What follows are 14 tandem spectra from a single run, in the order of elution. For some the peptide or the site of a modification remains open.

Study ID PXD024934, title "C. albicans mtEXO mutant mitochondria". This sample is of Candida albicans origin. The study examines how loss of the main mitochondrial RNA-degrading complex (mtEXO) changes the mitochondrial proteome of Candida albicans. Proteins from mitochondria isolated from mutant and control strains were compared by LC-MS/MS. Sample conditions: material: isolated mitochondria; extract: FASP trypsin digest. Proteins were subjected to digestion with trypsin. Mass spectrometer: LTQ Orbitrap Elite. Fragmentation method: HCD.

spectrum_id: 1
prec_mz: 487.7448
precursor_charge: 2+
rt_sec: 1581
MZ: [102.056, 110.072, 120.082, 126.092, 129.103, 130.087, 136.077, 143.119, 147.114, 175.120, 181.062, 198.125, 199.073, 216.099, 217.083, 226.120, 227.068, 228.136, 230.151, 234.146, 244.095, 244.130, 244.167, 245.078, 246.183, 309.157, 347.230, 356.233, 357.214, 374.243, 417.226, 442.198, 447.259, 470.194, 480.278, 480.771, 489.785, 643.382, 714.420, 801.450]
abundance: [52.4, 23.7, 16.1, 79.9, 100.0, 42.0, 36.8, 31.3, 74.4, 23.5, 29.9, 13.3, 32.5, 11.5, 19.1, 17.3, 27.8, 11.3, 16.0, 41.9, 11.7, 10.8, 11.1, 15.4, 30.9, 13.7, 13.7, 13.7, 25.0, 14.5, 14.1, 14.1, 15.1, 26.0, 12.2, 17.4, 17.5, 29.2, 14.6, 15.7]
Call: EDENIQVK [probable]
Peak annotations:
* 129.103 = y1-H2O
* 147.114 = y1
* 102.056 = a1
* 130.087 = y1-NH3
* 246.183 = y2
* 227.068 = b2-H2O
* 357.214 = y3-NH3
* 217.083 = a2
* 245.078 = b2
* 374.243 = y3
* 356.233 = y3-H2O
* 244.167 = y4++

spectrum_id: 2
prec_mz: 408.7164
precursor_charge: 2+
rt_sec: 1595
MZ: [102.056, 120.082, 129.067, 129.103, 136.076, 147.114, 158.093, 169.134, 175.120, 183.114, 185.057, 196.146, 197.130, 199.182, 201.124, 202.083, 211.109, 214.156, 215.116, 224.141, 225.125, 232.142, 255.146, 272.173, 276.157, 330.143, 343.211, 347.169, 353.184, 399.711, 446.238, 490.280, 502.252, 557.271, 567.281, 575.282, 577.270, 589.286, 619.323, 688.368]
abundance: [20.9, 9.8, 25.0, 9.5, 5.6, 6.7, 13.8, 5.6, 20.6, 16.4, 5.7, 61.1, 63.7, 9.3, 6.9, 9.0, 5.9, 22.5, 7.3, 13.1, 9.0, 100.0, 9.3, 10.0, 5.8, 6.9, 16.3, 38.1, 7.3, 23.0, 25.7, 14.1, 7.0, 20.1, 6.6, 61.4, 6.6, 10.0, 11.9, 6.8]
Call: QIEVDGR [secure]
Peak annotations:
* 232.142 = y2
* 575.282 = y5
* 347.169 = y3
* 446.238 = y4
* 399.711 = precursor-H2O++
* 214.156 = a2
* 102.056 = imm E
* 175.120 = y1
* 557.271 = y5-H2O
* 158.093 = y1-NH3
* 224.141 = b2-H2O
* 225.125 = b2-NH3
* 353.184 = b3-H2O
* 215.116 = y2-NH3
* 330.143 = y3-NH3
* 688.368 = y6
* 567.281 = b5-H2O

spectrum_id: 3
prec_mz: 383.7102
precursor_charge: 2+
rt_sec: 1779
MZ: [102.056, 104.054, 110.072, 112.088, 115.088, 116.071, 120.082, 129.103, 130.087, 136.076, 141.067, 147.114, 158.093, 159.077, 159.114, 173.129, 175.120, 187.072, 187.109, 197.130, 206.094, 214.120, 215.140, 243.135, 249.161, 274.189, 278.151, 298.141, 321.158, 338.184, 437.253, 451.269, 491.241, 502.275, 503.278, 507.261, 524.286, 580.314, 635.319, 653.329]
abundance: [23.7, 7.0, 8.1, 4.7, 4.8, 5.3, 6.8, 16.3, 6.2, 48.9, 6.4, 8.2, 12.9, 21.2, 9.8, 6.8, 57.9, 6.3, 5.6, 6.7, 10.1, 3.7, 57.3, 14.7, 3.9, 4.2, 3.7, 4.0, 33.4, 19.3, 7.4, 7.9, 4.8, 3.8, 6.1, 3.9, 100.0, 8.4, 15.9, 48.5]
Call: LGNFSTK [uncertain]
Peak annotations:
* 653.329 = y6
* 129.103 = y1-H2O
* 635.319 = y6-H2O
* 147.114 = y1
* 120.082 = imm F
* 130.087 = y1-NH3

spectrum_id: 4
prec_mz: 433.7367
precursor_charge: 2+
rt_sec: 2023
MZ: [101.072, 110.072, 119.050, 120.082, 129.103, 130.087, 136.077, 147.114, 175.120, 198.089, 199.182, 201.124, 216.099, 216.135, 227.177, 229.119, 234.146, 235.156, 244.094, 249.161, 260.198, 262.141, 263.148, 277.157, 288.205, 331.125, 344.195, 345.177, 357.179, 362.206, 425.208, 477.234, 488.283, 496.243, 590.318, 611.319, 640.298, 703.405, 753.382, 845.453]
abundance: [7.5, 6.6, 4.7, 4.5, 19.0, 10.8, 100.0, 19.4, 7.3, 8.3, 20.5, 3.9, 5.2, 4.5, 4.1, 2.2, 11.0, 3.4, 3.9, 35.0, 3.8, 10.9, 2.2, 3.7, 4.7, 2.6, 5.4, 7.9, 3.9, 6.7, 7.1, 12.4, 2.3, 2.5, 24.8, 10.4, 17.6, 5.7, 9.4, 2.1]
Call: ILGSAYDK [probable]
Peak annotations:
* 136.077 = imm Y
* 199.182 = a2
* 147.114 = y1
* 129.103 = y1-H2O
* 640.298 = y6
* 262.141 = y2
* 130.087 = y1-NH3
* 753.382 = y7
* 198.089 = internal GSA-H2O
* 425.208 = y3
* 216.099 = internal GSA
* 227.177 = b2
* 496.243 = y4
Looks chimeric with: YIIDQSK/2 at m/z 433.73, with y2 234.146, b2 277.157, y3 362.206, y4 477.234, y5 590.318, y6 703.405

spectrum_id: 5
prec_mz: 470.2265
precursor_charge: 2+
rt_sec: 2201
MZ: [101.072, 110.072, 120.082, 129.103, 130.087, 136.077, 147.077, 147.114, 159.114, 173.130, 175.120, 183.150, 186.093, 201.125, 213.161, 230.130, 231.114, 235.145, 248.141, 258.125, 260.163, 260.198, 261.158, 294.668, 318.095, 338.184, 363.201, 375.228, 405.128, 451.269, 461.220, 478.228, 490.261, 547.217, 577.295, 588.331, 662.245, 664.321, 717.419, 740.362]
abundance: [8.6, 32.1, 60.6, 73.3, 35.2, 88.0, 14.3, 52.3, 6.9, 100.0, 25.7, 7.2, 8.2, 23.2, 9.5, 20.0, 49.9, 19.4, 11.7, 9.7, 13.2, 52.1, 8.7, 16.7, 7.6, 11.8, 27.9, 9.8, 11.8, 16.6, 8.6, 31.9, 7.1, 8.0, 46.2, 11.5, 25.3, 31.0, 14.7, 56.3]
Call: QFSSDDLK [probable]
Peak annotations:
* 129.103 = y1-H2O
* 120.082 = imm F
* 147.114 = y1
* 260.198 = y2
* 130.087 = y1-NH3
* 664.321 = y6
* 662.245 = b6-H2O
* 405.128 = internal SSDD
* 248.141 = a2
* 375.228 = y3
* 258.125 = b2-H2O
* 461.220 = precursor-H2O++
* 101.072 = a1
* 547.217 = b5-H2O
* 318.095 = internal SDD
Looks chimeric with: SLYVDTSR/2 at m/z 470.74, with y1 175.120, b2 201.125, y3 363.201, y4 478.228, y5 577.295, y6 740.362

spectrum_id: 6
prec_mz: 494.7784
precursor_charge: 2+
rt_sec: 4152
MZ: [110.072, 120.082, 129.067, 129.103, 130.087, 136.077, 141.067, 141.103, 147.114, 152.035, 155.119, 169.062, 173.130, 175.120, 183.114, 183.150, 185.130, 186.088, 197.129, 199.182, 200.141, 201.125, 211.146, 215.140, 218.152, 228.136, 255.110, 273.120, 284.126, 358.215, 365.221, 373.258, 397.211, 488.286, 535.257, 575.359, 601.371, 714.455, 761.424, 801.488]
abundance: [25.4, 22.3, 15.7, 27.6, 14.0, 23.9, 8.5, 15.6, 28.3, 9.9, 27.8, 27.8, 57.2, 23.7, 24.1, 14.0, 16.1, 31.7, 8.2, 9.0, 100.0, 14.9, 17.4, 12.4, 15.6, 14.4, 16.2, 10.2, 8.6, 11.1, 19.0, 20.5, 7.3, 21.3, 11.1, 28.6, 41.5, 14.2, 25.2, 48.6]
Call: NIGEPLFAK [probable]
Peak annotations:
* 200.141 = a2
* 575.359 = y5
* 147.114 = y1
* 129.103 = y1-H2O
* 761.424 = y7
* 120.082 = imm F
* 365.221 = y3
* 218.152 = y2
* 201.125 = y2-NH3
* 228.136 = b2
* 130.087 = y1-NH3
* 358.215 = internal PLF
* 284.126 = internal GEP
* 397.211 = internal IGEP
Looks chimeric with: GQSIIDVVR/2 at m/z 493.79, with y1 175.120, b2 186.088, b3 273.120, y3 373.258, y4 488.286, y5 601.371, y6 714.455, y7 801.488

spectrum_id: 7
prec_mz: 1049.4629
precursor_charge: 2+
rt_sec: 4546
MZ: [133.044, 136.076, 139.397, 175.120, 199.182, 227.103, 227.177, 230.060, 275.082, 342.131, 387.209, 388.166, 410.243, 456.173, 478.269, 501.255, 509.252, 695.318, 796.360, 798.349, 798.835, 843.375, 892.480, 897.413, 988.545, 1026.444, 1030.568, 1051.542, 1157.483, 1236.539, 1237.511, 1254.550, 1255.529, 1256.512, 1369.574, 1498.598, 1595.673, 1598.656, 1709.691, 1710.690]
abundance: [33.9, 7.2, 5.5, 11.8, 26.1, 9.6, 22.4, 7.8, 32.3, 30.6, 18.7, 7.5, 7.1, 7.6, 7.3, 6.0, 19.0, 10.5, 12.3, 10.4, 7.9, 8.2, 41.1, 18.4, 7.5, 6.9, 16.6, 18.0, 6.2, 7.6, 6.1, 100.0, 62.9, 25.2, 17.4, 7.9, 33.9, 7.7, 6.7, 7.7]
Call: no peptide assigned

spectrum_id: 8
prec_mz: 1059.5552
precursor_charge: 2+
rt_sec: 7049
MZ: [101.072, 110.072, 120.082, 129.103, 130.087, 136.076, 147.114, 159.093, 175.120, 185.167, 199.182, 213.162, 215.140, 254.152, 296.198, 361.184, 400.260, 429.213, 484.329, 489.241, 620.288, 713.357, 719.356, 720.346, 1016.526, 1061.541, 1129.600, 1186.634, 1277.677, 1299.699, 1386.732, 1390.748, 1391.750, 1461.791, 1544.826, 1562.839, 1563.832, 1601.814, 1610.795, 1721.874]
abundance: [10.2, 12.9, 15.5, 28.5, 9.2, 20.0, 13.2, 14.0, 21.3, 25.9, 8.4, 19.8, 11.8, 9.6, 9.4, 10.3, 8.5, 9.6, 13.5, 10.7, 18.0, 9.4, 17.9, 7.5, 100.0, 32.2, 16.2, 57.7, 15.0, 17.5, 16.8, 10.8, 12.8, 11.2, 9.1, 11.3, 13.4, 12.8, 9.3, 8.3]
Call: no confident match

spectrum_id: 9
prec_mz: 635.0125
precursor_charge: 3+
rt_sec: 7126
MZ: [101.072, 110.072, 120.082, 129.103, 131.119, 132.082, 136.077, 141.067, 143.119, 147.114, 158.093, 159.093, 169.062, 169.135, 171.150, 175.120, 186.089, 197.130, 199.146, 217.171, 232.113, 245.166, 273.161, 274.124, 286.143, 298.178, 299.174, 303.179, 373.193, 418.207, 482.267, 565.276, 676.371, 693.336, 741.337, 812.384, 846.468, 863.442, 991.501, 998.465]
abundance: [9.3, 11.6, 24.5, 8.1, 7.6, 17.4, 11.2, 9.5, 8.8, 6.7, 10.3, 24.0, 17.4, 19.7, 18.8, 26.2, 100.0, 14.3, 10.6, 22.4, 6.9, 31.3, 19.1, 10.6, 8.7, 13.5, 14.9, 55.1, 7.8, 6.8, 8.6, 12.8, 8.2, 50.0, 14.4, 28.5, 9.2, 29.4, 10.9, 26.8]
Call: no confident match

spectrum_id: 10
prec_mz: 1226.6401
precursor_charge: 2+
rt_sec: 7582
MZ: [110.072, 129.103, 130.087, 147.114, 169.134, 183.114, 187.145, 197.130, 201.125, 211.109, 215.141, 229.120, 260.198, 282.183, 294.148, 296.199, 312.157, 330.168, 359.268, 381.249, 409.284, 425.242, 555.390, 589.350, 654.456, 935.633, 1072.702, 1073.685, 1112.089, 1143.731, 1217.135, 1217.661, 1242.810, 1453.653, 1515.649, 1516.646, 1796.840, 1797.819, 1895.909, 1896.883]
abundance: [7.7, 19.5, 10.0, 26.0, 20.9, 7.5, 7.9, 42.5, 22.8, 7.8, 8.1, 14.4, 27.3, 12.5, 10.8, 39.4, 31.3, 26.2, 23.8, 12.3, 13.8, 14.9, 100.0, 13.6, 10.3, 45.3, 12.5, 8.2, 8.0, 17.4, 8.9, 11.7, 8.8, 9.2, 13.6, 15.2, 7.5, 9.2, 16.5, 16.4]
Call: no confident match
Some peaks fit a peptide that may have been co-isolated: EVTLGC[Carbamidomethyl]DSC[Carbamidomethyl]WVAHPALVPVVLK/2 at m/z 1225.64, with y1 147.114, b2 229.120, y2 260.198, b3 330.168, y3 359.268, y5 555.390, y6 654.456, y9 935.633, y11 1143.731

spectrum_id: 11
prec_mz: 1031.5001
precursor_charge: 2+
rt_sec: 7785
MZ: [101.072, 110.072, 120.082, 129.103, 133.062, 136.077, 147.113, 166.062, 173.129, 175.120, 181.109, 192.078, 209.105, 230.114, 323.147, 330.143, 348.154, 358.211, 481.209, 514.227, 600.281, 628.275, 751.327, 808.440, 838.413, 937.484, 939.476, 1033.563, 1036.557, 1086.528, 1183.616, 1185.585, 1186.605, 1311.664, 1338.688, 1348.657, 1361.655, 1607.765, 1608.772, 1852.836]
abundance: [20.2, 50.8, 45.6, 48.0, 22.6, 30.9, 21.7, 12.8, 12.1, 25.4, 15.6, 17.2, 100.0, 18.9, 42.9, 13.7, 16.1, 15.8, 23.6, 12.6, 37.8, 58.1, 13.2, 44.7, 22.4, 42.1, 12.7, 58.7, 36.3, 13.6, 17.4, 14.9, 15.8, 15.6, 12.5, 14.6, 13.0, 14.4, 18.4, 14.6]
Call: no peptide assigned

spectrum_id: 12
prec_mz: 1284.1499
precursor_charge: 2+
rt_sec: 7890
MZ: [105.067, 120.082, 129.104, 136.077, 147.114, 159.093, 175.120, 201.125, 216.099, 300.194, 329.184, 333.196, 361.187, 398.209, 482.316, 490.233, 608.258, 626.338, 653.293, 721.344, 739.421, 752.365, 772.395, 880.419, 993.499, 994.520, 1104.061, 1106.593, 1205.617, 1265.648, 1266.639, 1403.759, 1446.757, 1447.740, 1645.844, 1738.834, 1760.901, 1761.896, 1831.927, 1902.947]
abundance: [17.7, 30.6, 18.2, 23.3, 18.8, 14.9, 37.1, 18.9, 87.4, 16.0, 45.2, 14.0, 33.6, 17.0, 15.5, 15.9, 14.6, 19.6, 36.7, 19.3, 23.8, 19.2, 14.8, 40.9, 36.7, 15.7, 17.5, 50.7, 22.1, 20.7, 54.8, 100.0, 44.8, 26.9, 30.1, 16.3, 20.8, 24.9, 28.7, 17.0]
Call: unknown
Some peaks fit a peptide that may have been co-isolated: SQIFSTAADNQPTVLIQVYEGER/2 at m/z 1283.66, with y1 175.120, b2 216.099, b3 329.184, y5 653.293, y7 880.419, y8 993.499, y12 1403.759, y14 1645.844, y16 1831.927, y17 1902.947

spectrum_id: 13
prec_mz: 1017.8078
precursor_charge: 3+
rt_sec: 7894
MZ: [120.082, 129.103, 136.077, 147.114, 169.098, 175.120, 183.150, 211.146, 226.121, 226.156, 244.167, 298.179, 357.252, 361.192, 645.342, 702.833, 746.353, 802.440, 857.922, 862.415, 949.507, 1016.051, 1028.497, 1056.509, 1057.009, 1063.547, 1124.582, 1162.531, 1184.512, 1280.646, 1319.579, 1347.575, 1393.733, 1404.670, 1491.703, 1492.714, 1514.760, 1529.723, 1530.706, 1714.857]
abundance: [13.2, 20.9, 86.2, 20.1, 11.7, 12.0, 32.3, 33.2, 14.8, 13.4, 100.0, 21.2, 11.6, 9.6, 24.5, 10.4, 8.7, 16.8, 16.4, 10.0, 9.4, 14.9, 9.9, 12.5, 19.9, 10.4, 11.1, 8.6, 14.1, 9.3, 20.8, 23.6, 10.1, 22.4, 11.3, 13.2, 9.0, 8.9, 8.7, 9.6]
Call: not identified

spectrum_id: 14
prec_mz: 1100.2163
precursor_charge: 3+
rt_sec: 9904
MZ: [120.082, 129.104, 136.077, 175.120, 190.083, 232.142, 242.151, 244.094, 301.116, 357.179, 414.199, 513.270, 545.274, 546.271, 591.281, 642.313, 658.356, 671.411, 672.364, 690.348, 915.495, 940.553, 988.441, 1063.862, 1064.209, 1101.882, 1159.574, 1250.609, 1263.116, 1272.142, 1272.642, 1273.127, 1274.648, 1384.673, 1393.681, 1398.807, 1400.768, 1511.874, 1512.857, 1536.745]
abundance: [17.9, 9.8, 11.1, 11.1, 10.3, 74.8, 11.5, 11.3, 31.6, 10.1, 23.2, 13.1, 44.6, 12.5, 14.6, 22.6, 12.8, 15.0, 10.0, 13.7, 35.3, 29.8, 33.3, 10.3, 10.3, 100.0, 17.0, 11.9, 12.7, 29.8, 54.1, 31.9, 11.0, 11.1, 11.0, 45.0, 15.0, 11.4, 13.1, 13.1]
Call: unknown